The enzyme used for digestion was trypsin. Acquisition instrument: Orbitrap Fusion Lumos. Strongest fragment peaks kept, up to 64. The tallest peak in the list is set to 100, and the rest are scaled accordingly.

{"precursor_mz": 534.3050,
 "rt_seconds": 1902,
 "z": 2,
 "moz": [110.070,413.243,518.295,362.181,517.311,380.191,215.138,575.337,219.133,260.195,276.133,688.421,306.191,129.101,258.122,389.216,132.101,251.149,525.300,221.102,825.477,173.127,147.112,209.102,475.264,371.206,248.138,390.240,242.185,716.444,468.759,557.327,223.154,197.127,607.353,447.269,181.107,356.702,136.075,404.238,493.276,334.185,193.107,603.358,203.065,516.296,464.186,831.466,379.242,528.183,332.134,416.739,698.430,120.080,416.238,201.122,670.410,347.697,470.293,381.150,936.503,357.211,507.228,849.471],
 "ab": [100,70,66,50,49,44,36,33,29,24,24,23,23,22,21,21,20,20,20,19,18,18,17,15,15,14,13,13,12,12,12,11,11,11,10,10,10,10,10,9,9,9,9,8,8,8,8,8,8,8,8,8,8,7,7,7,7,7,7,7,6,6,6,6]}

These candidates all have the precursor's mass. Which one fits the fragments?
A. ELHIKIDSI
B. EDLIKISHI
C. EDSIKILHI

Candidate A, ELHIKIDSI.

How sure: confident, 99%
Annotation: 132.101: y(1) +I; 219.133: y(2) +S; 575.337: y(5) +KID; 688.421: y(6) +I; 825.477: y(7) +H; 413.243: y(7)²⁺; 380.191: b(3) +ELH; 493.276: b(4) +I; 849.471: b(7) +KID; 936.503: b(8) +S; 468.759: b(8)²⁺; 201.122: y(2)-H2O; 557.327: y(5)-H2O; 670.410: y(6)-H2O; 404.238: y(7)-H2O²⁺; 362.181: b(3)-H2O; 475.264: b(4)-H2O; 603.358: b(5)-H2O; 716.444: b(6)-H2O; 831.466: b(7)-H2O; 416.238: b(7)-H2O²⁺; 215.138: a(2); 525.300: p-H2O²⁺; 203.065: DS internal; 223.154: LH-CO internal; 242.185: IK internal; 251.149: LH internal; 357.211: KID internal; 379.242: HIK internal; 470.293: IKID internal; 110.070: imm H; 416.739: b(7)-H2O²⁺ 13C